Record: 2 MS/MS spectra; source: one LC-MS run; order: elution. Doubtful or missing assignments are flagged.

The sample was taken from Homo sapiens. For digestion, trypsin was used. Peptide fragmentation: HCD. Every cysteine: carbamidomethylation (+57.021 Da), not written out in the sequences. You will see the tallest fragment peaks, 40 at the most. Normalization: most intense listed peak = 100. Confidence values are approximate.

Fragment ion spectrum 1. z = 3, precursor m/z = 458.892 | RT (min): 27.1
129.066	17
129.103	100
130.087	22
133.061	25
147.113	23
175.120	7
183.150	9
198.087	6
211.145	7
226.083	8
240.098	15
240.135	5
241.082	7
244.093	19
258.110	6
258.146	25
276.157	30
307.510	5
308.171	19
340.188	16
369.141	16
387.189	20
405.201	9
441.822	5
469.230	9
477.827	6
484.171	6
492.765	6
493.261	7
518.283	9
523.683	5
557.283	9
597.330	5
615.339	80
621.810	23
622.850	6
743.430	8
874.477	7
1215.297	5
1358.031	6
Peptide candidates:
* N(+0.98)QEQMKPLEEK (tentative, 60%)
* NQ(+0.98)EQMKPLEEK (speculative, 35%)
Source protein: 26S proteasome regulatory subunit 4 (PSMC1, P62191)
Fragment matches, assuming the first: 129.103: y1-H2O | 130.087: y1-NH3 | 147.113: y1 | 183.150: internal PL-CO | 211.145: internal PL | 226.083: b2-H2O | 240.098: internal QE-H2O | 244.093: b2 | 258.110: internal QE | 258.146: y2-H2O | 276.157: y2 | 308.171: y5^2 | 340.188: internal PLE | 387.189: y3-H2O | 405.201: y3 | 469.230: internal PLEE | 484.171: b4-NH3 | 492.765: y8-H2O^2 | 493.261: y8-NH3^2 | 518.283: y4 | 557.283: y9-H2O^2 | 597.330: y5-H2O | 615.339: y5 | 621.810: y10-NH3^2 | 743.430: y6 | 874.477: y7

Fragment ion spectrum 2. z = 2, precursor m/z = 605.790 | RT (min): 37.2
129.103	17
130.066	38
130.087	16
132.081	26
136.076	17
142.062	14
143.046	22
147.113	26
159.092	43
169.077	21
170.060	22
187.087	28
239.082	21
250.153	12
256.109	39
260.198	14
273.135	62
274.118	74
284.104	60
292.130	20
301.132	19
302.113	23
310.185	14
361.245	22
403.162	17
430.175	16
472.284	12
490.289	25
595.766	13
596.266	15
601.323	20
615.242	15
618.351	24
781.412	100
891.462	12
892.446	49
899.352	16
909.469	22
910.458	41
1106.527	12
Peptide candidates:
* N(+0.98)WQYQETIK (fair, 75%)
* NWQ(+0.98)YQETIK (speculative, 25%)
Source protein: 26S proteasome non-ATPase regulatory subunit 6 (PSMD6, Q15008)
Fragment matches, assuming the first: 129.103: y1-H2O | 130.087: y1-NH3 | 136.076: Imm-Y | 147.113: y1 | 159.092: Imm-W | 260.198: y2 | 274.118: a2 | 284.104: b2-H2O | 292.130: internal QY | 302.113: b2 | 361.245: y3 | 430.175: b3 | 490.289: y4 | 601.323: y5-NH3 | 618.351: y5 | 781.412: y6 | 891.462: y7-H2O | 892.446: y7-NH3 | 909.469: y7